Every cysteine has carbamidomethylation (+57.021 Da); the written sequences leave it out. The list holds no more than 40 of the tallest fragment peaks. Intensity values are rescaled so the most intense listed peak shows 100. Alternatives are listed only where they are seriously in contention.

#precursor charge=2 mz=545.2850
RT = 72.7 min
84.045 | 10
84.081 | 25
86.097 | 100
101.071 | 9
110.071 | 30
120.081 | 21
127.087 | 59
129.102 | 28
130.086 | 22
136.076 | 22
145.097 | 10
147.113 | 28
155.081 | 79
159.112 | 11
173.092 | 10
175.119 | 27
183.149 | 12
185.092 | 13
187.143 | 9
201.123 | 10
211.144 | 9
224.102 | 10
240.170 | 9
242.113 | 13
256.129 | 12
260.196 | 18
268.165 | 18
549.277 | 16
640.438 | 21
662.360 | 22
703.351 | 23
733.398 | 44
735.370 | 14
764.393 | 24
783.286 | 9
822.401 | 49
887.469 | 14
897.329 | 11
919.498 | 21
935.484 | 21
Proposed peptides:
1. GPLSCDSILK, probability 99%
Chemical formula: C46H80N12O16S
Calculated mass: 1088.5536 Da
Precursor error: +1.7 ppm
Share of listed intensity explained: 55%
Cleavages seen: 5 of 9
Protein: Cyclin-G-associated kinase (Gak, Q99KY4)
Taxon: Mus musculus
Peak assignments: 84.081 [K-17 immonium] | 86.097 [L/I immonium] | 127.087 [a2] | 129.102 [y1-18] | 130.086 [y1-17] | 147.113 [y1] | 155.081 [b2] | 183.149 [internal-PL-28] | 201.123 [internal-LS] | 211.144 [internal-PL] | 240.170 [a3] | 260.196 [y2] | 268.165 [b3] | 735.370 [y6] | 822.401 [y7] | 935.484 [y8]

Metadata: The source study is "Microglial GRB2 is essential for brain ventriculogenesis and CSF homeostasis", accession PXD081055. The analysed material came from Mus musculus. Experimental condition: material: whole brain; genotype: wild type (Grb2 fl/fl control). Protein digestion was performed with trypsin. MS2 spectra: HCD, acquired on Q Exactive Plus.